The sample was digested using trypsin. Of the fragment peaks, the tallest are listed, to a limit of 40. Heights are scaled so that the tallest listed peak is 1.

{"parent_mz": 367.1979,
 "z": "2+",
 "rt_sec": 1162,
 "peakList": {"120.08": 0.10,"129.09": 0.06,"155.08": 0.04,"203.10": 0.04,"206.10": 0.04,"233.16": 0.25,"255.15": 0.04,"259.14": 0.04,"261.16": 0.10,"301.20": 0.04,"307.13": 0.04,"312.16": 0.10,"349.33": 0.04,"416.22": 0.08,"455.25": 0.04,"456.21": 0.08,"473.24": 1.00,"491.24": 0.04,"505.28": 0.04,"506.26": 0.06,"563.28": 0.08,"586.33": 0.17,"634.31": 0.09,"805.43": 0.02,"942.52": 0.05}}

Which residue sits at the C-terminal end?
It is lysine (K).

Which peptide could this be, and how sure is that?
* FLPDGGK (prob. 85%)
* FLGSGPR (prob. 10%)

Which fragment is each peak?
{"473.24": "b4", "233.16": "a2", "586.33": "y6", "261.16": "b2", "120.08": "a1", "456.21": "y5-NH3", "455.25": "b4-H2O"}

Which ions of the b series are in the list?
b2 and b4.